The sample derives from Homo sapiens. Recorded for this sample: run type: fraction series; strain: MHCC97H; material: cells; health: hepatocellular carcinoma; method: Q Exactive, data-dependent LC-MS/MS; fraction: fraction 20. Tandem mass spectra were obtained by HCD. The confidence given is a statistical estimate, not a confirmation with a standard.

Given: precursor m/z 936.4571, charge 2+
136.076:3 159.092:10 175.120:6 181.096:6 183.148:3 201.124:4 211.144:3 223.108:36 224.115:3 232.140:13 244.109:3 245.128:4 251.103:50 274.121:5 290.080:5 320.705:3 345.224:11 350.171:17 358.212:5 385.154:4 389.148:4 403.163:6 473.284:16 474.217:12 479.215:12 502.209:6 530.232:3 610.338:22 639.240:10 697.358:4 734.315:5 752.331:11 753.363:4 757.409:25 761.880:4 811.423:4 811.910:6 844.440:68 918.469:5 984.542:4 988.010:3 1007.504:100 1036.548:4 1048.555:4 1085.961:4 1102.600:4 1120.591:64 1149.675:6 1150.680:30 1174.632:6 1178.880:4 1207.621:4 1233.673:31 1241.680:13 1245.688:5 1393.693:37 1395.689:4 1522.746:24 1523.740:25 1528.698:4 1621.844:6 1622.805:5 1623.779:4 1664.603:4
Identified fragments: 175.120 y1 | 232.140 y2 | 345.224 y3 | 473.284 y4 | 610.338 y5 | 757.409 y6 | 844.440 y7 | 1007.504 y8 | 1120.591 y9 | 1233.673 y10 | 1393.693 y11 | 697.358 y11++ | 1522.746 y12 | 761.880 y12++ | 811.423 y13++ | 251.103 b2 | 350.171 b3 | 479.215 b4 | 639.240 b5 | 752.331 b6 | 753.363 y12-NH3++ | 734.315 b6-H2O | 223.108 a2 | 274.121 C[+57.0215]L internal | 290.080 EC[+57.0215] internal | 385.154 EC[+57.0215]L-H2O internal | 389.148 VEC[+57.0215] internal | 403.163 EC[+57.0215]L internal | 136.076 Imm-Y | 1523.740 y12 iso1
Ranked matches:
1) SYVEC[+57.0215]LLYSFHQLGR (99%)
PTMs: carbamidomethylation on C5 | Theoretical neutral mass: 1870.9036 Da | Stretches of unproven order: S1-Y2